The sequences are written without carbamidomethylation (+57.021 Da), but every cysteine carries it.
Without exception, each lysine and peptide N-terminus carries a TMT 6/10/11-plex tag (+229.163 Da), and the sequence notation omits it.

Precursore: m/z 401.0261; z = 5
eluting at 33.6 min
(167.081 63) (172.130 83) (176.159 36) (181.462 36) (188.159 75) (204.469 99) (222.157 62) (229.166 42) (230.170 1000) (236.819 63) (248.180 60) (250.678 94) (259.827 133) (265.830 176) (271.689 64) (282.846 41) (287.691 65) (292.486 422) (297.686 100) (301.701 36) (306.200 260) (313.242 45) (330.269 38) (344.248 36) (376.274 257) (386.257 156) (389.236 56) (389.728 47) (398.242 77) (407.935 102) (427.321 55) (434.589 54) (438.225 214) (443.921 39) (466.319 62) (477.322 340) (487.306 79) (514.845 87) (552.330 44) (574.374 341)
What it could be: {"RRS(ph)PS(ph)PKPTK": "very high"}
PTMs: phosphorylation on S3 and phosphorylation on S5; Calculated mass: 2000.0942 Da; Precursor error: -0.0 ppm; Explained intensity: 53%; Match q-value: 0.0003; Protein's organism: Homo sapiens; Measured neutral mass: 2000.094 Da; Order taken from the database: R1-R2, S3-S5
Fragment ions: 181.462 = b2³⁺, 230.170 = whole tag, 271.689 = b2²⁺, 287.691 = y3²⁺, 306.200 = b3-H3PO4²⁺, 376.274 = y1, 438.225 = b5-H3PO4²⁺, 466.319 = y4²⁺, 477.322 = y2, 514.845 = y5²⁺, 574.374 = y3

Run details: Origin (species): Homo sapiens. Sample details: material: biliary tract cancer cells; strain: KKU-213; time: 30 min; extract: Fe(III)-IMAC phosphopeptide enrichment. Digestion of the proteins employed trypsin. The mass spectrometer used for acquisition was Q Exactive.